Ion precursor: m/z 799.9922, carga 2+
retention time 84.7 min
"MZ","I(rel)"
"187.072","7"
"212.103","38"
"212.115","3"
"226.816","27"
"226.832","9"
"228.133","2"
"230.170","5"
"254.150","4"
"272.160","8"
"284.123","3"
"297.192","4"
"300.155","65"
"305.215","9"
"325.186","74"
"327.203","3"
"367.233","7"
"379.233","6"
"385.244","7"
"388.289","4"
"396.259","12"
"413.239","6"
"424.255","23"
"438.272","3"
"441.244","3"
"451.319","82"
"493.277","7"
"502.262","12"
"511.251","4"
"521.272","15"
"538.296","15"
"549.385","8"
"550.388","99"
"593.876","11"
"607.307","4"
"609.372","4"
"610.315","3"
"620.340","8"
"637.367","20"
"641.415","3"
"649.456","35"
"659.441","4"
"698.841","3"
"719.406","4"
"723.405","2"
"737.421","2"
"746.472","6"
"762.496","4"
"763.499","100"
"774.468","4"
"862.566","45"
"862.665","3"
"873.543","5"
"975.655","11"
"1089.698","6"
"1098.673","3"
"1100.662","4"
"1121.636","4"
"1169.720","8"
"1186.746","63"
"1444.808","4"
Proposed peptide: ADLIPNLVNVVK(+304.21) - 99%
Mods: a TMTpro tag on K12
Monoisotopic mass: 1597.9728 Da
Precursor error: -1.8 ppm
Share of listed intensity explained: 80%
Backbone bonds with an ion: 10 of 11
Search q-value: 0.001
Species: Bdellovibrio bacteriovorus
Neutral mass: 1597.970 Da
Residues whose order the peaks leave open: A1-D2
Annotation: [(763.50, "y4"), (550.39, "y2"), (451.32, "y1"), (325.19, "int(IPN)"), (300.16, "b3"), (1186.75, "y8"), (862.57, "y5"), (212.10, "int(PN)"), (649.46, "y3"), (424.26, "int(PNLV)"), (637.37, "int(PNLVNV)"), (538.30, "int(PNLVN)"), (975.66, "y6"), (593.88, "y8²⁺"), (305.22, "cleaved tag"), (1169.72, "y8-NH3"), (272.16, "a3"), (385.24, "a4"), (187.07, "b2"), (746.47, "y4-NH3"), (1089.70, "y7"), (413.24, "b4"), (607.31, "b6-NH3"), (719.41, "b7-H2O"), (327.20, "int(NLV)"), (438.27, "int(LIPN)"), (441.24, "int(NLVN)"), (737.42, "b7"), (228.13, "int(NL)")]

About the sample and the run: The digestion used trypsin. Note that the instrument was Orbitrap Fusion Lumos.